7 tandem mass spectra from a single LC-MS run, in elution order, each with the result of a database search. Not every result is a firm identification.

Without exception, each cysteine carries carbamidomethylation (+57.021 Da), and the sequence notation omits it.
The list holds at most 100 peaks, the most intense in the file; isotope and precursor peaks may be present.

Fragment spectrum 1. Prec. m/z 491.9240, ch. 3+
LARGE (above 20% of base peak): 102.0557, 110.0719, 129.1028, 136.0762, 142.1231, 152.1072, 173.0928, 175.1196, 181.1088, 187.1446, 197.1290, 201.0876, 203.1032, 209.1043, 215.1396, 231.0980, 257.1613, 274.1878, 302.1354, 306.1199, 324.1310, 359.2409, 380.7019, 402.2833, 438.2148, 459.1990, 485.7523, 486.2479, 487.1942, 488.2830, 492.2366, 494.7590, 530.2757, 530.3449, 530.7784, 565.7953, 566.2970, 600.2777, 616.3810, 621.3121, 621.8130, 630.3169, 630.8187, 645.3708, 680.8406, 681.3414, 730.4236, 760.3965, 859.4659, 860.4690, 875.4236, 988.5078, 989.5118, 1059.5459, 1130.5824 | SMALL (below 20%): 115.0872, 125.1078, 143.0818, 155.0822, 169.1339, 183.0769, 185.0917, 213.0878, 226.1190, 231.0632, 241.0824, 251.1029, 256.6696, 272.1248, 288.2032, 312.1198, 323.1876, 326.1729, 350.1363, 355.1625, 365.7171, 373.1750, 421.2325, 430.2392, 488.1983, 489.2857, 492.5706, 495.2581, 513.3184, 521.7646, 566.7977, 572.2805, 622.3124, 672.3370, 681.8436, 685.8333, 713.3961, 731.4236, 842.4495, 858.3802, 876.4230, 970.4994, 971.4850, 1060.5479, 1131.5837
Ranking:
- LTEAAEQ[Deamidated]NKEAIR [confident, 99%]
Share of listed intensity explained: 62%
Annotation: 102.0557 Imm-E, 115.0872 int AA-CO, 143.0818 int AA, 173.0928 int EA-CO, 175.1196 y1+, 183.0769 int EA-H2O, 187.1446 a2+, 197.1290 b2-H2O+, 201.0876 int EA, 203.1032 int TE-CO, 213.0878 int TE-H2O, 215.1396 b2+, 231.0980 int TE, 272.1248 int EAA, 288.2032 y2+, 302.1354 int TEA, 326.1729 b3-H2O+, 359.2409 y3+, 365.7171 y6++, 373.1750 int TEAA, 421.2325 y7-H2O++, 430.2392 y7++, 485.7523 y8-H2O++, 488.2830 y4+, 489.2857 y4+ isotope, 494.7590 y8++, 495.2581 y8++ isotope, 521.7646 y9-NH3++, 530.2757 y9++, 530.7784 y9++ isotope, 565.7953 y10++, 566.2970 y10++ isotope, 566.7977 y10++ 2nd isotope, 616.3810 y5+, 621.3121 y11-H2O++, 621.8130 y11-H2O++ isotope, 622.3124 y11-H2O++ 2nd isotope, 630.3169 y11++, 630.8187 y11++ isotope, 680.8406 y12++, 681.3414 y12++ isotope, 681.8436 y12++ 2nd isotope, 713.3961 y6-NH3+, 730.4236 y6+, 731.4236 y6+ isotope, 858.3802 b8+, 859.4659 y7+, 860.4690 y7+ isotope, 970.4994 y8-H2O+, 971.4850 y8-NH3+, 988.5078 y8+, 989.5118 y8+ isotope, 1059.5459 y9+, 1060.5479 y9+ isotope, 1130.5824 y10+, 1131.5837 y10+ isotope

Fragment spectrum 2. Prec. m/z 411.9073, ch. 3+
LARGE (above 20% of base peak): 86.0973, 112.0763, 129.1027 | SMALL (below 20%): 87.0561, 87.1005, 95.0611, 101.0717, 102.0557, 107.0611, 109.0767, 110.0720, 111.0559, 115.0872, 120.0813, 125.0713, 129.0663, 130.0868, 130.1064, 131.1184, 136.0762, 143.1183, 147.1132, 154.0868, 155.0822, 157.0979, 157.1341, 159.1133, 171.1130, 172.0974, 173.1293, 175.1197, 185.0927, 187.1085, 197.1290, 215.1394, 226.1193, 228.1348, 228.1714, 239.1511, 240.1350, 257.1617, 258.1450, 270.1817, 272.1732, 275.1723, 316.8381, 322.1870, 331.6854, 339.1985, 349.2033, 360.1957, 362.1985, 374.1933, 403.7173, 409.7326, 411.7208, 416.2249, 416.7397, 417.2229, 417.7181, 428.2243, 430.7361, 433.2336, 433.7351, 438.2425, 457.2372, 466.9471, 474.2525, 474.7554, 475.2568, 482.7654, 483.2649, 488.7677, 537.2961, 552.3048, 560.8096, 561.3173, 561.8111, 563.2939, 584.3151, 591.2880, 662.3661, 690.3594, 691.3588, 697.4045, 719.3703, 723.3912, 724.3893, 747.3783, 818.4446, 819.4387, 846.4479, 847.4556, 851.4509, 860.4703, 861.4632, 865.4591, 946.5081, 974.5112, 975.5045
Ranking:
- IK[Formyl]VGRDYVQK [likely, 70%]
- [Formyl]-IKVGRDYVQK [unlikely, 20%]
Too few site-determining ions to place the modification firmly.
Annotation for the leading candidate: 86.0973 Imm-L/I, 87.1005 Imm-L/I isotope, 101.0717 Imm-Q, 129.1027 y1-H2O+, 130.0868 y1-NH3+, 130.1064 y1-H2O+ isotope, 136.0762 Imm-Y, 147.1132 y1+, 257.1617 y2-H2O+, 258.1450 y2-NH3+, 270.1817 b2+, 275.1723 y2+, 349.2033 b6++, 428.2243 int VGRD, 430.7361 b7++, 433.2336 y7++, 433.7351 y7++ isotope, 474.2525 y8-NH3++, 482.7654 y8++, 483.2649 y8++ isotope, 552.3048 y9-NH3++, 560.8096 y9++, 697.4045 b6+, 860.4703 b7+, 865.4591 y7+, 946.5081 y8-H2O+

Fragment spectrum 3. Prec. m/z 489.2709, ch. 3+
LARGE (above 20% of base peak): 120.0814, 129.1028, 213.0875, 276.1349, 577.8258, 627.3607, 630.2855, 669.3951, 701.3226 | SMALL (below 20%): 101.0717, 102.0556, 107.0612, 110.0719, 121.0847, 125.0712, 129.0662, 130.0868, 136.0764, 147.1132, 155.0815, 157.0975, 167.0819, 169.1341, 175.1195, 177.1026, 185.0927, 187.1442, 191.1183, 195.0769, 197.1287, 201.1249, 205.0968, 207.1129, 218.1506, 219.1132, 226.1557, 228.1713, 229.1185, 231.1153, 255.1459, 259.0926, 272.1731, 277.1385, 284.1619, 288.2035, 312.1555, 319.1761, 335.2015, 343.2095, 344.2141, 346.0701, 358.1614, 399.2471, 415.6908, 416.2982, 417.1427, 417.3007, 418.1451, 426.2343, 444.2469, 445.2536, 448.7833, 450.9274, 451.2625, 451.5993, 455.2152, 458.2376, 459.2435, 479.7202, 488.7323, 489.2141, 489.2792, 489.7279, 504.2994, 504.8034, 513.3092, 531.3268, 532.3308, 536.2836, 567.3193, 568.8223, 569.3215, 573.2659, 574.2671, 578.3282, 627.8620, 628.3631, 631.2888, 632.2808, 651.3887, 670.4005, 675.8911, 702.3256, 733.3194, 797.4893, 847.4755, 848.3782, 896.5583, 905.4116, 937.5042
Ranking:
- [Formyl]-SPVEEVKPKPEAK [likely, 65%]
- S[Formyl]PVEEVKPKPEAK [unlikely, 20%]
Too few site-determining ions to place the modification firmly.
Species: Mus musculus
Annotation for the leading candidate: 102.0556 Imm-E, 129.1028 y1-H2O+, 130.0868 y1-NH3+, 147.1132 y1+, 185.0927 a2+, 195.0769 b2-H2O+, 201.1249 y2-NH3+, 213.0875 b2+, 218.1506 y2+, 284.1619 a3+, 312.1555 b3+, 335.2015 y6++, 358.1614 int VEE, 399.2471 y7++, 426.2343 y4-H2O+, 444.2469 y4+, 445.2536 y4+ isotope, 448.7833 y8++, 450.9274 y12+++, 451.2625 y12+++ isotope, 451.5993 y12+++ 2nd isotope, 455.2152 int PVEE, 504.2994 y9-H2O++, 504.8034 y9-H2O++ isotope, 513.3092 y9++, 568.8223 y10-H2O++, 569.3215 y10-H2O++ isotope, 577.8258 y10++, 578.3282 y10++ isotope, 627.3607 y11++, 627.8620 y11++ isotope, 628.3631 y11++ 2nd isotope, 651.3887 y6-H2O+, 669.3951 y6+, 670.4005 y6+ isotope, 675.8911 y12++, 797.4893 y7+, 896.5583 y8+

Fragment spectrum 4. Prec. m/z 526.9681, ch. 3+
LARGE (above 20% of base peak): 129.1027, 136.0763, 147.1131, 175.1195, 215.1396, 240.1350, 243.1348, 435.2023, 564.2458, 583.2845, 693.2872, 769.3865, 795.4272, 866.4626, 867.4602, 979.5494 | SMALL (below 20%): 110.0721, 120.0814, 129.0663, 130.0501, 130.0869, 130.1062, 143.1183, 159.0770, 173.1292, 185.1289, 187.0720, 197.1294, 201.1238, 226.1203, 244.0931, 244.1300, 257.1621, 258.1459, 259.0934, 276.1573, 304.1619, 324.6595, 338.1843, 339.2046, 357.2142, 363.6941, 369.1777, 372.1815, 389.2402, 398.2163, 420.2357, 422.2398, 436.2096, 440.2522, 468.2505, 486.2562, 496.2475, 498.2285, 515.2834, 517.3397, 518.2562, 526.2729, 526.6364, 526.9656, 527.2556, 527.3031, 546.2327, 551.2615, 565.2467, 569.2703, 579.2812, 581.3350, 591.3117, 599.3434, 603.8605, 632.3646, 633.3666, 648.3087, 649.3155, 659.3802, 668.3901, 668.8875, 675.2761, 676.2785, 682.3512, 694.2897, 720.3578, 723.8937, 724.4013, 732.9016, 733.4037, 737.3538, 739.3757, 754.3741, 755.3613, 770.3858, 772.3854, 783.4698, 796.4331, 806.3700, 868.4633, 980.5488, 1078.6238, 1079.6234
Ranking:
- LEEKVLAYDKLEK as its M+1 isotope [confident, 99%]
Share of listed intensity explained: 46%
Species: Mus musculus
Annotation: 129.1027 y1-H2O+, 130.0869 y1-NH3+, 130.1062 y1-H2O+ isotope, 136.0763 Imm-Y, 147.1131 y1+, 215.1396 a2+, 243.1348 b2+, 258.1459 y2-H2O+, 276.1573 y2+, 339.2046 int EKV-H2O, 357.2142 int EKV, 372.1815 b3+, 389.2402 y3+, 398.2163 y6++, 486.2562 int EEKV, 517.3397 y4+, 526.6364 p+++, 581.3350 b5-H2O+, 599.3434 b5+, 603.8605 y10++, 632.3646 y5+, 633.3666 y5+ isotope, 659.3802 y11-H2O++, 668.3901 y11++, 668.8875 y11++ isotope, 723.8937 y12-H2O++, 724.4013 y12-H2O++ isotope, 732.9016 y12++, 733.4037 y12++ isotope, 783.4698 b7+, 795.4272 y6+, 796.4331 y6+ isotope, 866.4626 y7+, 867.4602 y7+ isotope, 868.4633 y7+ 2nd isotope, 979.5494 y8+, 980.5488 y8+ isotope, 1078.6238 y9+, 1079.6234 y9+ isotope

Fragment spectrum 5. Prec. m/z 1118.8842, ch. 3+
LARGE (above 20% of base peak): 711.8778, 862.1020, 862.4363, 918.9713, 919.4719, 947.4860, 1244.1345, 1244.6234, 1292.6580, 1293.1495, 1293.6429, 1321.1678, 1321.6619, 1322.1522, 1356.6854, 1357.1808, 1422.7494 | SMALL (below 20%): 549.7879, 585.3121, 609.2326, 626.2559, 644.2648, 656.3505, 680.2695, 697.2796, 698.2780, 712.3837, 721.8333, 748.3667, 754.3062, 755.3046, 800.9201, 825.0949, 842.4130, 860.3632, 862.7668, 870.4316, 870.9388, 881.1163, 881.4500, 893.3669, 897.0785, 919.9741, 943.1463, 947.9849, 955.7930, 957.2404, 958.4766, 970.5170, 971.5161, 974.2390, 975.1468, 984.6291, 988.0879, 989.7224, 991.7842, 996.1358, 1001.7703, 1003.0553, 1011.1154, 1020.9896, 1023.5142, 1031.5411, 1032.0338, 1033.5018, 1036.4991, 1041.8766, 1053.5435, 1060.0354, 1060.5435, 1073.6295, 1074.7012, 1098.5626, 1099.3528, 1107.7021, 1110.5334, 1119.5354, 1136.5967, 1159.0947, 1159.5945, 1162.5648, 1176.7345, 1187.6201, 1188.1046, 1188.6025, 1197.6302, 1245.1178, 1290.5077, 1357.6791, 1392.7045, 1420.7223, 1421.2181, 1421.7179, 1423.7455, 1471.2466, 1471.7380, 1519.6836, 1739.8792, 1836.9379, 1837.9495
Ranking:
- GN[Deamidated]DGAVGAAGPPGPTGPTGPPGFPGAVGAKGEAGPQGAR as its M+2 isotope [possible, 60%]
- something unlisted [possible, 40%]
Annotation: 549.7879 y12++, 585.3121 y6+, 656.3505 y7+, 697.2796 b9-NH3+, 698.2780 b9-NH3+ isotope, 711.8778 y16++, 712.3837 y16++ isotope, 754.3062 b10-NH3+, 755.3046 b10-NH3+ isotope, 842.4130 y9+, 970.5170 y10+, 971.5161 y10+ isotope, 1098.5626 y12+, 1197.6302 y13+, 1422.7494 y16+, 1423.7455 y16+ isotope

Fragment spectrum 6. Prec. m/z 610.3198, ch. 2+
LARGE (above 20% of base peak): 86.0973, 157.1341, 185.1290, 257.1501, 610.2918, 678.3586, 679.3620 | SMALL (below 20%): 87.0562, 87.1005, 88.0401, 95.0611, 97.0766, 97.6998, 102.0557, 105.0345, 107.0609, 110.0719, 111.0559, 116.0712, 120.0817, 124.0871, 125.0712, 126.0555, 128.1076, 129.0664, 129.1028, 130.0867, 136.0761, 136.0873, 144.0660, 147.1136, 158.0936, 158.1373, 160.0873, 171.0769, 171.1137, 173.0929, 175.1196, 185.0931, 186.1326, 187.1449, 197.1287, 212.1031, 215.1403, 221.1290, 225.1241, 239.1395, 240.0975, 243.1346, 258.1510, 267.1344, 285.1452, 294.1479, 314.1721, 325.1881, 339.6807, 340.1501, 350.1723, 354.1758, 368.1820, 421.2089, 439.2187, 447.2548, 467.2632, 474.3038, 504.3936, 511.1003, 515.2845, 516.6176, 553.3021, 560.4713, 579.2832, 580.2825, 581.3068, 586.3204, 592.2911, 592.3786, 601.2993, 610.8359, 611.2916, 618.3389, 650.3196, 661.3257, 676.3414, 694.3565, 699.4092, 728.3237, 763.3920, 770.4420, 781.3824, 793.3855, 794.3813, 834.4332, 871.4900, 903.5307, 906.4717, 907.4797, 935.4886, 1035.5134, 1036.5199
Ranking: no peptide assigned

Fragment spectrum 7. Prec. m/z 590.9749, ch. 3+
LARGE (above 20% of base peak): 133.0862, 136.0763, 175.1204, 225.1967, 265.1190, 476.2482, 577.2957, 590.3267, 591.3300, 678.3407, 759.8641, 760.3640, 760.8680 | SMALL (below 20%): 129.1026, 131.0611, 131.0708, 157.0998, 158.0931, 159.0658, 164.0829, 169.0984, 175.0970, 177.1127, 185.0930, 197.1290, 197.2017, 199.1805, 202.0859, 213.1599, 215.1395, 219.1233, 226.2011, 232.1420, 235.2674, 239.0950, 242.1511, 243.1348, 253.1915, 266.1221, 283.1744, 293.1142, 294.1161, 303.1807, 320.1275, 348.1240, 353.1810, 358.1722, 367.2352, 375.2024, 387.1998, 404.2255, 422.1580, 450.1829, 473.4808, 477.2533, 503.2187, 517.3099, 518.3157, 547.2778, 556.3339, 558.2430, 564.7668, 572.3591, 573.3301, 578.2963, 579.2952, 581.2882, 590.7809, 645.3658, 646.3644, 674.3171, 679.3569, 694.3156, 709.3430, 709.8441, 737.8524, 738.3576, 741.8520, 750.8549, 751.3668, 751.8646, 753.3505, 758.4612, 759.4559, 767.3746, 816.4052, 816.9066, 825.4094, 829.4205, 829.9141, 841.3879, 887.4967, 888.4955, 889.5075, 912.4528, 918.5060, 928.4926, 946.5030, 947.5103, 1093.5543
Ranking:
- [Delta:H(2)C(2)]-ILTERGYSFTTTAER [likely, 80%]
- something unlisted [unlikely, 20%]
Annotation: 136.0763 Imm-Y, 158.0931 y1-NH3+, 175.1204 y1+, 197.1290 int LT-H2O, 215.1395 int LT, 225.1967 a2+, 226.2011 a2+ isotope, 253.1915 b2+, 358.1722 y3-NH3+, 375.2024 y3+, 387.1998 int TER, 476.2482 y4+, 477.2533 y4+ isotope, 547.2778 b9++, 558.2430 y10-NH3++, 577.2957 y5+, 578.2963 y5+ isotope, 579.2952 y5+ 2nd isotope, 678.3407 y6+, 709.3430 y12++, 709.8441 y12++ isotope, 750.8549 y13-H2O++, 759.8641 y13++, 760.3640 y13++ isotope, 760.8680 y13++ 2nd isotope, 816.4052 y14++, 816.9066 y14++ isotope, 825.4094 y7+, 912.4528 y8+, 918.5060 a8+, 928.4926 b8-H2O+, 946.5030 b8+, 947.5103 b8+ isotope, 1093.5543 b9+

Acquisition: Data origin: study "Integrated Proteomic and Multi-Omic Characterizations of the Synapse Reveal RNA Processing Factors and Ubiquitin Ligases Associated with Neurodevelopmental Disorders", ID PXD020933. The study covers Homo sapiens and Mus musculus. Sample details: material: cortex; genotype: wild type; treatment: immunoprecipitation with anti-CUL3; time: adult; extract: immunoprecipitate. The protein sample was treated with trypsin for digestion. Instrument: Q Exactive; fragmentation: HCD.